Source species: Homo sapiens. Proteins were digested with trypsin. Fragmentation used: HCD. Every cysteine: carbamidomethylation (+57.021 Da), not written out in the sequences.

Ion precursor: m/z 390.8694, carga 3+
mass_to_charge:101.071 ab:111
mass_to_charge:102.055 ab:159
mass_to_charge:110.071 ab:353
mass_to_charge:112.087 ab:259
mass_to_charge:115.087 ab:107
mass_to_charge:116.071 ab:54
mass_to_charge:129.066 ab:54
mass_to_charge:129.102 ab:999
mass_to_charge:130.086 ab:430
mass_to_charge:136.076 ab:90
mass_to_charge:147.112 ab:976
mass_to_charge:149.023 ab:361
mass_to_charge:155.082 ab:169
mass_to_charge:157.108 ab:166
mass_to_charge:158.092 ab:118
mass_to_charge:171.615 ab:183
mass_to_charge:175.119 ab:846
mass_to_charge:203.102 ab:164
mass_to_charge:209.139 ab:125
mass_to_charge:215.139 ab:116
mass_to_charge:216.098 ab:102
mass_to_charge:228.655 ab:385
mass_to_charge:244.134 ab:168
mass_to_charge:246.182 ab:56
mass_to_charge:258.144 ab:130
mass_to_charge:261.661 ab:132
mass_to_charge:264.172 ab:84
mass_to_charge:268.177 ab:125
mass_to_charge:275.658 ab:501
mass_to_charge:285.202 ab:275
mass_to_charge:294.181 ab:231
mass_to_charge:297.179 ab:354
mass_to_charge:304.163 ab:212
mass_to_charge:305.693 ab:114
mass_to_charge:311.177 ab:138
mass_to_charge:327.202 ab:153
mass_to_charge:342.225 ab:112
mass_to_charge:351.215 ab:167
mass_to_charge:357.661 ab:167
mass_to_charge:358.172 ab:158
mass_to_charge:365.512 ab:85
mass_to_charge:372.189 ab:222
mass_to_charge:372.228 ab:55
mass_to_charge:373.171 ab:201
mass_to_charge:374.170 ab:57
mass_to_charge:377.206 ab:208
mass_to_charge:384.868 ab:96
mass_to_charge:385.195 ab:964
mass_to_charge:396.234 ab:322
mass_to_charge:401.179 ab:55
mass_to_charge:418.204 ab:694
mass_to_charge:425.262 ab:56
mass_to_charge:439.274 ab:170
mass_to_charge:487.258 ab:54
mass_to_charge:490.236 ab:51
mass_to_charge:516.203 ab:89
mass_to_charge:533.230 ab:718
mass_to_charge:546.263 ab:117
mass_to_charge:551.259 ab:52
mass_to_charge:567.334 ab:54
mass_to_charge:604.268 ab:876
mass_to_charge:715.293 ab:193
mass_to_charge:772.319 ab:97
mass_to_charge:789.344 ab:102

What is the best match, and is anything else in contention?
* RKPGQADNER: 99%

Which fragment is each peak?
385.20 precursor-NH3³⁺, 604.27 y5, 175.12 y1, 533.23 y4, 418.20 y3, 275.66 b5-NH3²⁺, 285.20 b2, 112.09 Imm-R-NH3, 304.16 y2, 377.21 b7²⁺, 715.29 y6-NH3, 439.27 b4, 155.08 internal PG, 357.66 y6-H2O²⁺, 157.11 y1-H2O, 102.06 Imm-E, 311.18 b6-NH3²⁺, 268.18 b2-NH3, 158.09 y1-NH3, 101.07 Imm-Q, 789.34 y7, 772.32 y7-NH3, 384.87 precursor-H2O³⁺, 516.20 y4-NH3, 401.18 y3-NH3, 567.33 b5, 490.24 b9-NH3²⁺

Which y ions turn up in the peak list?
y1, y2, y3, y4, y5 and y7.

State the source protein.
Midasin (MDN1, Q9NU22), residues 5099 to 5108.